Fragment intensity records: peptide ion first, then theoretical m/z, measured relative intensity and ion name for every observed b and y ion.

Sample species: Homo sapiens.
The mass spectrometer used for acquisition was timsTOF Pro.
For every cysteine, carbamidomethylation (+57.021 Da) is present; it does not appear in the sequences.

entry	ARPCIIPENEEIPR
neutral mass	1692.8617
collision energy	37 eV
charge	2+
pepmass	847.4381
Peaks
[385.256]=91 <y3>
[643.341]=45 <y5>
[711.397]=100 <b6>
[1096.563]=62 <y9>
[1422.705]=17 <b12>
[1466.731]=35 <y12>

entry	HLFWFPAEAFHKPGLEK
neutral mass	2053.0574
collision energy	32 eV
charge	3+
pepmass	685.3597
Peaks
[543.314]=43 <y5>
[662.356]=100 <y12 2+>
[671.409]=78 <y6>
[731.366]=9 <b5>
[756.383]=46 <b12 2+>
[902.464]=52 <y15 2+>
[1026.573]=46 <y9>
[1099.536]=52 <b9>
[1246.604]=22 <b10>
[1323.706]=87 <y12>

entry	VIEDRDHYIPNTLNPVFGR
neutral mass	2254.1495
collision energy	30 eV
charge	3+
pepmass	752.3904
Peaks
[342.202]=21 <b3>
[379.209]=16 <y3>
[433.212]=28 <b7 2+>
[514.743]=76 <b8 2+>
[557.804]=79 <y10 2+>
[571.285]=100 <b9 2+>
[575.330]=27 <y5>
[614.346]=5 <y11 2+>
[619.812]=25 <b10 2+>
[676.833]=16 <b11 2+>
[689.373]=48 <y6>
[727.357]=29 <b12 2+>
[728.357]=20 <b6>
[783.899]=29 <b13 2+>
[802.457]=33 <y7>
[840.921]=13 <b14 2+>
[865.416]=4 <b7>
[889.447]=9 <b15 2+>
[903.505]=20 <y8>
[938.981]=26 <b16 2+>
[1012.515]=18 <b17 2+>
[1017.548]=11 <y9>
[1022.006]=29 <y17 2+>
[1028.480]=4 <b8>
[1078.548]=9 <y18 2+>
[1114.600]=41 <y10>
[1141.564]=28 <b9>
[1227.684]=9 <y11>
[1352.659]=18 <b11>
[1566.791]=13 <b13>

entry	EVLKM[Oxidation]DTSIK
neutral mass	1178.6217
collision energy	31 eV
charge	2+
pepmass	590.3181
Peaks
[229.118]=48 <b2>
[347.229]=95 <y3>
[710.339]=73 <y6>
[838.434]=35 <y7>
[951.518]=100 <y8>

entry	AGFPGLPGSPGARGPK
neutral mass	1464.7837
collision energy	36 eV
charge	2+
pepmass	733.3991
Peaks
[244.166]=92 <y2>
[301.187]=96 <y3>
[697.367]=67 <b8>
[923.506]=84 <y10>
[1009.510]=100 <b12>
[1165.611]=18 <b13>
[1222.633]=18 <b14>
[1319.686]=39 <b15>

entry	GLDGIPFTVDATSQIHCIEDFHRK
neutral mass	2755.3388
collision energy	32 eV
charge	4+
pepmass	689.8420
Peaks
[286.140]=56 <b3>
[343.161]=100 <b4>
[456.245]=62 <b5>
[552.766]=66 <y8 2+>
[587.341]=66 <y4>
[621.296]=68 <y9 2+>
[702.368]=45 <y5>
[831.411]=54 <y6>
[871.426]=77 <y14 2+>
[928.939]=69 <y15 2+>
[978.473]=30 <y16 2+>
[1015.509]=28 <b10>
[1028.997]=58 <y17 2+>
[1102.531]=89 <y18 2+>
[1104.526]=34 <y8>
[1151.058]=18 <y19 2+>
[1241.584]=77 <y9>

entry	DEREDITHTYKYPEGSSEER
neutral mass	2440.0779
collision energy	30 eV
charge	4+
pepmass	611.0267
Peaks
[304.162]=100 <y2>
[430.193]=34 <b7 2+>
[445.696]=51 <y8 2+>
[498.723]=81 <b8 2+>
[520.236]=33 <y4>
[607.268]=32 <y5>
[645.247]=28 <b5>
[664.290]=20 <y6>
[672.807]=22 <y11 2+>
[694.826]=53 <b11 2+>
[758.332]=49 <b6>
[793.332]=64 <y7>
[859.379]=77 <b7>
[889.405]=42 <b14 2+>
[890.385]=65 <y8>
[996.438]=47 <b8>
[1053.448]=22 <y9>
[1097.486]=20 <b9>
[1260.549]=32 <b10>

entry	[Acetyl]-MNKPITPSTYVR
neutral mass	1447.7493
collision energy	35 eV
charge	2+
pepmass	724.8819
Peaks
[625.330]=65 <y5>
[626.333]=88 <b5>
[722.383]=77 <y6>
[727.381]=17 <b6>
[823.431]=17 <y7>
[1012.513]=21 <b9>
[1033.568]=100 <y9>

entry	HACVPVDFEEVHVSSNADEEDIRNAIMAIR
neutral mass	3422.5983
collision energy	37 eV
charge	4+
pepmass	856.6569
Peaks
[468.202]=38 <b4>
[472.777]=29 <y8 2+>
[529.319]=81 <y9 2+>
[586.832]=57 <y10 2+>
[603.365]=33 <y5>
[664.324]=98 <b6>
[674.402]=9 <y6>
[710.819]=63 <b12 2+>
[760.354]=46 <b13 2+>
[779.350]=21 <b7>
[847.386]=26 <b15 2+>
[952.960]=75 <y17 2+>
[997.439]=100 <b18 2+>
[1002.494]=24 <y18 2+>
[1071.024]=83 <y19 2+>
[1183.995]=76 <b21 2+>
[1184.504]=33 <b10>
[1283.573]=34 <b11>
[1430.182]=62 <y25 2+>

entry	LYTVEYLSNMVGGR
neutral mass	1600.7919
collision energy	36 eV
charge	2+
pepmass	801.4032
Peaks
[277.155]=43 <b2>
[289.162]=48 <y3>
[378.202]=28 <b3>
[388.230]=27 <y4>
[519.271]=38 <y5>
[606.313]=48 <b5>
[633.314]=62 <y6>
[720.346]=92 <y7>
[769.377]=22 <b6>
[833.430]=47 <y8>
[996.493]=45 <y9>
[1083.536]=21 <b9>
[1125.536]=100 <y10>
[1214.576]=12 <b10>
[1224.604]=42 <y11>
[1325.652]=61 <y12>

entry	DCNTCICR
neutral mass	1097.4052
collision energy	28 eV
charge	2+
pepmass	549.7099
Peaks
[276.065]=23 <b2>
[335.150]=67 <y2>
[390.108]=17 <b3>
[448.234]=58 <y3>
[491.155]=69 <b4>
[608.264]=96 <y4>
[651.186]=15 <b5>
[709.312]=75 <y5>
[823.355]=100 <y6>
[983.386]=4 <y7>

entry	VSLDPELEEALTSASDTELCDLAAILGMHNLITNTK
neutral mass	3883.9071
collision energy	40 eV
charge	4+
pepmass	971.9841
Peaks
[415.219]=65 <b4>
[463.251]=34 <y4>
[512.271]=23 <b5>
[564.795]=100 <y10 2+>
[641.314]=36 <b6>
[677.879]=41 <y12 2+>
[754.398]=71 <b7>
[803.462]=39 <y7>
[883.441]=28 <b8>
[940.521]=18 <y8>
[942.987]=40 <y17 2+>
[999.529]=24 <y18 2+>
[1012.483]=20 <b9>
[1064.050]=57 <y19 2+>
[1071.562]=21 <y9>
[1083.520]=62 <b10>
[1114.574]=50 <y20 2+>
[1128.583]=26 <y10>
[1172.088]=25 <y21 2+>
[1196.604]=19 <b11>
[1215.604]=26 <y22 2+>
[1241.667]=16 <y11>
[1251.122]=8 <y23 2+>
[1294.638]=8 <y24 2+>
[1297.652]=30 <b12>
[1345.162]=42 <y25 2+>
[1354.751]=18 <y12>
[1437.223]=26 <y27 2+>

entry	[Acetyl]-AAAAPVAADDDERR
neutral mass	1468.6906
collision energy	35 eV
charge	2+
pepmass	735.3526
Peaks
[327.166]=100 <b4>
[523.287]=49 <b6>
[575.290]=19 <y4>
[805.344]=66 <y6>
[1143.539]=42 <y10>

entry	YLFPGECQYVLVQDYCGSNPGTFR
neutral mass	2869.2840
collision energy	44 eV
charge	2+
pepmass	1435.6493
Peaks
[577.309]=100 <y5>
[1158.492]=11 <b9>
[1158.500]=62 <y10>
[1257.561]=29 <b10>
[1273.527]=11 <y11>
[1500.654]=11 <y13>
[1613.738]=13 <y14>